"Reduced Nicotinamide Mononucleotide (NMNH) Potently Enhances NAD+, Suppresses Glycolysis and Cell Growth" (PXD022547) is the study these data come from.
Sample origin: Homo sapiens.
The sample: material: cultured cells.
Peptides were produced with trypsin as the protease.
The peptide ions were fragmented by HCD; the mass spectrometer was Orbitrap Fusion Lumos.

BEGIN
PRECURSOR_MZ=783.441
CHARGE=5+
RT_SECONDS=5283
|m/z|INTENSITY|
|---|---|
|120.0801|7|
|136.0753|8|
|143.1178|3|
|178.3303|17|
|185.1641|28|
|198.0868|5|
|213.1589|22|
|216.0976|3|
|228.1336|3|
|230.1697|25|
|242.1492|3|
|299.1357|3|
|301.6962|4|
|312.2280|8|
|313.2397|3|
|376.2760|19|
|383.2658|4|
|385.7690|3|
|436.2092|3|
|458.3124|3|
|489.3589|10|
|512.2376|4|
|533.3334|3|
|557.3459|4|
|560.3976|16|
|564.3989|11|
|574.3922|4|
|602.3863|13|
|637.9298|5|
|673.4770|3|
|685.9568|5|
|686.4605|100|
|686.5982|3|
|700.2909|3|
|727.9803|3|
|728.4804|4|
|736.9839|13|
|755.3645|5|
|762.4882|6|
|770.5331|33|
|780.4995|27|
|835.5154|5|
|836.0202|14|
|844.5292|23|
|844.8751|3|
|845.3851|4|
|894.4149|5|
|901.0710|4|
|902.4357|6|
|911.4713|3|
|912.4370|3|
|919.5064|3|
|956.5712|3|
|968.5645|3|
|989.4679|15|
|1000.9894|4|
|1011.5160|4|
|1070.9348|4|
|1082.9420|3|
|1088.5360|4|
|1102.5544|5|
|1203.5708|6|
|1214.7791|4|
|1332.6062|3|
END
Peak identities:
376.2760  y1
489.3589  y2
560.3976  y3
673.4770  y4
770.5331  y5
385.7690  y5++
564.3989  y6++
637.9298  y7++
686.4605  y8++
736.9839  y9++
780.4995  y10++
844.5292  y11++
901.0710  y12++
213.1589  b2
312.2280  b3
383.2658  b4
912.4370  b9
1011.5160  b10
727.9803  y9-H2O++
835.5154  y11-H2O++
836.0202  y11-NH3++
185.1641  a2
198.0868  internal QS-H2O
216.0976  internal QS
228.1336  internal VAG
242.1492  internal IQ
512.2376  internal PADLD
602.3863  internal PFK(tmt)
120.0801  Imm-F
230.1697  cleaved tag
728.4804  y9-H2O++ iso1
Candidates:
- IVVAGNNEDVSFSRPADLDLIQSTPFK(tmt)PLALK(tmt) [0.99]
Mods: a TMT 6/10/11-plex tag on K27 and a TMT 6/10/11-plex tag on K32
Matched intensity: 73%
Source protein: Mitochondrial fission factor (MFF, Q9GZY8)
Protein's organism: Homo sapiens
Neutral mass: 3912.169 Da
Residues the ladder does not order: I1-V2, G5-D9, S11-L20